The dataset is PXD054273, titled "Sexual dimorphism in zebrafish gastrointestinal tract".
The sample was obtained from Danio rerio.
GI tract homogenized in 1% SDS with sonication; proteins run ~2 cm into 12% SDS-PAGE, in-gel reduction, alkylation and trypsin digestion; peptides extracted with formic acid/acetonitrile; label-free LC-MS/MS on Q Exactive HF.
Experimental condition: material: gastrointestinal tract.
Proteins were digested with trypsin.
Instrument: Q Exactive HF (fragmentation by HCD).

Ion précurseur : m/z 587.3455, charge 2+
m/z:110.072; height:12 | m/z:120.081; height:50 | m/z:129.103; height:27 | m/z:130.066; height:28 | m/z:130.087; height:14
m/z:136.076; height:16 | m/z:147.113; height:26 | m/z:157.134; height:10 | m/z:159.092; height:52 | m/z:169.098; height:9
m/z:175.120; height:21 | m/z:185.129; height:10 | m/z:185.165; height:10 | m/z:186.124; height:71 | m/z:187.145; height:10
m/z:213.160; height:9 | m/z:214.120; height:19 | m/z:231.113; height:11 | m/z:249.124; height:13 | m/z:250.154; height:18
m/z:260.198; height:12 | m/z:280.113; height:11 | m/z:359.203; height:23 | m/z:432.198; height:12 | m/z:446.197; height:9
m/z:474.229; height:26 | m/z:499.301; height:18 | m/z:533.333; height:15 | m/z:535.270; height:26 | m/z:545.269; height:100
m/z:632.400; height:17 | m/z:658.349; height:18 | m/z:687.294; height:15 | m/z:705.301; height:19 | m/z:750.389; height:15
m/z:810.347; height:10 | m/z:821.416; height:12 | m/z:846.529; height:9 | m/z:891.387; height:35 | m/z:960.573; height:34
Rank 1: NVNTLVTIATK, near certain
Modified residues: none; Molecular formula: C51H92N14O17; Explained intensity: 27%; Backbone bonds with an ion: 5 of 10; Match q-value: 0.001; Source protein: Beta-1,4 N-acetylgalactosaminyltransferase (b4galnt1a, A1L229); Location: 274-284; Neutral mass: 1172.676 Da
Ion assignments: y1-H2O = 129.10, y1-NH3 = 130.09, y1 = 147.11, a2 = 186.12, b2 = 214.12, y5 = 533.33, y6 = 632.40, y8 = 846.53, y9 = 960.57